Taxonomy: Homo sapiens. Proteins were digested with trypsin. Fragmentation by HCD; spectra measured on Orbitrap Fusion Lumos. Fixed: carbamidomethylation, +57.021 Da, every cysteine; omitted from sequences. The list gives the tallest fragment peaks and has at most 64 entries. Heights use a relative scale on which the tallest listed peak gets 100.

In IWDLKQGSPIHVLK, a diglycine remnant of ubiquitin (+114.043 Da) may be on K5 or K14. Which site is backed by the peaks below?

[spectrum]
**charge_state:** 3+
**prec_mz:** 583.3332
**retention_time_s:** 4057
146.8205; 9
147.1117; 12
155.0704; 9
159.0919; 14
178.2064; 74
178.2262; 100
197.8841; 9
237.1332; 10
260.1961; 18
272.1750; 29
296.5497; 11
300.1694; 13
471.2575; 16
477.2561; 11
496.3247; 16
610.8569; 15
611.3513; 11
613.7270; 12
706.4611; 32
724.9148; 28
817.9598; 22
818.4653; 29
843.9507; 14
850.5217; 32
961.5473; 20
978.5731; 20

Checked against y6 at 706.4611, y8 at 850.5217 and y9 at 978.5731: K5 fits, no fit for K14. The modification resides on K5; written in full, IWDLK[GG]QGSPIHVLK.

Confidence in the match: very high
Peak labels:
147.1117 y1
159.0919 W immonium
237.1332 int(HV)
260.1961 y2
272.1750 a2
300.1694 b2
471.2575 int(DLK[GG])
496.3247 y4
610.8569 y10^2+
706.4611 y6
724.9148 y12^2+
817.9598 y13^2+
818.4653 y13^2+ isotope
850.5217 y8
961.5473 y9-17
978.5731 y9